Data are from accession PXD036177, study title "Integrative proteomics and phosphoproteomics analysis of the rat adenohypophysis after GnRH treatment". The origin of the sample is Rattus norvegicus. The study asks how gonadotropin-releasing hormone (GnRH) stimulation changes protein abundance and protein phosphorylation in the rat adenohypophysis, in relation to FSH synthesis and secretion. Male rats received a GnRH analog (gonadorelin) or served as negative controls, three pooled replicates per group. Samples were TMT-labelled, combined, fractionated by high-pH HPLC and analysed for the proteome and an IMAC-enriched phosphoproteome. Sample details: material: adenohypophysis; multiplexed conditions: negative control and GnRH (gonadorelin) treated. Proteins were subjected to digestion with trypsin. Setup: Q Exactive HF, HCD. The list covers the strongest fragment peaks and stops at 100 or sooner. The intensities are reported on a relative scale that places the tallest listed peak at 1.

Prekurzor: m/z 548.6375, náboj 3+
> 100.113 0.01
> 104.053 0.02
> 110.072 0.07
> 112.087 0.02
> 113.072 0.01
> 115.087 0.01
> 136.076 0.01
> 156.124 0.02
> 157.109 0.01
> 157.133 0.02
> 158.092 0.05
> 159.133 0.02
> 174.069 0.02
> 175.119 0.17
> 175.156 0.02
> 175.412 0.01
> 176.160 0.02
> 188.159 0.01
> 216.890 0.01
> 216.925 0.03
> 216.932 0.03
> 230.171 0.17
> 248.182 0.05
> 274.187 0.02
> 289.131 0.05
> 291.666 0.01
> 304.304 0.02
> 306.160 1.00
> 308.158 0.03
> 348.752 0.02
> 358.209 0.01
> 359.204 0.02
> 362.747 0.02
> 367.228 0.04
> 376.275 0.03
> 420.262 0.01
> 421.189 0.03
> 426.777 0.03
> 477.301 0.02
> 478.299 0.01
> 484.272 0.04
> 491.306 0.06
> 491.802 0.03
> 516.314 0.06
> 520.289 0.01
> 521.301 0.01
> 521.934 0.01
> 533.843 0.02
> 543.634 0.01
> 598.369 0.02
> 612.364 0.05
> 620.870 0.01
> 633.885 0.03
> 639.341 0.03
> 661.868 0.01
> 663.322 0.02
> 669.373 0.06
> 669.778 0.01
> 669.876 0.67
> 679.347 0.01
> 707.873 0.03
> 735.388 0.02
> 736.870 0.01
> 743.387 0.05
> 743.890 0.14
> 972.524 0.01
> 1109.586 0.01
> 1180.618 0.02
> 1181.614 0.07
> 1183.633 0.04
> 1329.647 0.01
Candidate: (tmt)-HK(tmt)QELEDMR [0.99]
PTMs: a TMT 6/10/11-plex tag on the N-terminus and a TMT 6/10/11-plex tag on K2
Monoisotopic mass: 1642.8867 Da
Matched intensity: 66%
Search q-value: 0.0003
Order not fixed by the main ion series: L5-E6
Assigned peaks: 104.05 imm(M); 110.07 imm(H); 112.09 imm(R-NH3); 157.11 y1-H2O; 158.09 y1-NH3; 175.12 y1; 230.17 cleaved tag; 289.13 y2-NH3; 306.16 y2; 362.75 b2^2; 367.23 b1; 421.19 y3; 426.78 b3^2; 491.31 b4^2; 612.36 b6^2; 639.34 y8^2; 663.32 y5; 669.88 b7^2; 735.39 b8^2